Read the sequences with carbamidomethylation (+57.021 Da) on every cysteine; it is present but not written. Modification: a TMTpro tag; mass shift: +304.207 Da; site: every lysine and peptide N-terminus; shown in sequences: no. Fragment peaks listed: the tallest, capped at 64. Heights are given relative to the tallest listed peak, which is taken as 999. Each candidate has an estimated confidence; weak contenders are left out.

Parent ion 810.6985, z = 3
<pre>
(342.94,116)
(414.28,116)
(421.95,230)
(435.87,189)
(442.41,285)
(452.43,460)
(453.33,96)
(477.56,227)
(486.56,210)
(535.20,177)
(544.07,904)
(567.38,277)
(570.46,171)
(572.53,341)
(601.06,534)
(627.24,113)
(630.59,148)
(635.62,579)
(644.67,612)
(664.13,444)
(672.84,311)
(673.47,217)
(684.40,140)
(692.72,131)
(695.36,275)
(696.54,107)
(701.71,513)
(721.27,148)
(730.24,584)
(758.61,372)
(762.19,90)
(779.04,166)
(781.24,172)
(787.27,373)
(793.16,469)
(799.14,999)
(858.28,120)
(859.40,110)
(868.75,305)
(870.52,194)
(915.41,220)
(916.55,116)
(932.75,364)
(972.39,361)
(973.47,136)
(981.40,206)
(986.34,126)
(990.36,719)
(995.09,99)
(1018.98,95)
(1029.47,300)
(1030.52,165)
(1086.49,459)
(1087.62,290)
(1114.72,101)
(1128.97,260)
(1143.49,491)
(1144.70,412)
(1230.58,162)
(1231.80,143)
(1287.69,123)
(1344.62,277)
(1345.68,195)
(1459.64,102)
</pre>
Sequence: HQGGWTDGGSGGGGGYQDGGYR - very strong
Modifications: only the fixed ones
Chemical formula: C96[13C]7H145N31[15N]2O36
Monoisotopic mass: 2429.0706 Da
Precursor mass error: +1.3 ppm
Intensity explained: 67%
Backbone bonds with an ion: 15 of 21
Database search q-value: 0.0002
Protein's organism: Homo sapiens
Precursor neutral mass: 2429.074 Da
Order not shown by the fragments: D7-G9, S10-G12, G19-Y21
Ion assignments:
mz,ion
342.94,b4(2+)
414.28,a1
435.87,b5(2+)
442.41,b1
452.43,y4
453.33,y4 isotope
544.07,y11(2+) or b7(2+)
567.38,y5
570.46,b2
572.53,y12(2+) or b8(2+)
601.06,b9(2+)
627.24,b3
644.67,y14(2+) or b10(2+)
672.84,y15(2+) or b11(2+)
684.40,b4
695.36,y6
696.54,y6 isotope
701.71,b12(2+)
730.24,y16(2+) or b13(2+)
758.61,b14(2+)
781.24,y17(2+)
787.27,b15(2+)
858.28,y7
868.75,b16(2+)
870.52,b5
915.41,y8
916.55,y8 isotope
932.75,b17(2+)
972.39,y9
973.47,y9 isotope
990.36,b18(2+)
995.09,y21(2+)
1029.47,y10
1030.52,y10 isotope
1086.49,y11 or b7
1128.97,b21(2+)
1143.49,y12 or b8
1230.58,y13
1287.69,b10 or y14
1344.62,y15 or b11
1459.64,y16

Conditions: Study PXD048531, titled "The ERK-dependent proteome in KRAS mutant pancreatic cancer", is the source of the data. Material from Homo sapiens was analysed. Sample conditions: material: cultured cells; health: pancreatic ductal adenocarcinoma (KRAS mutant); extract: total peptides (global proteome); multiplexed conditions: SCH772984 1 uM vs vehicle (DMSO), 1 h and 24 h; fraction: 8. The proteins underwent trypsin digestion. Measured on Orbitrap Fusion Lumos (CID). Low-resolution MS/MS; allow 0.5 m/z on fragment masses.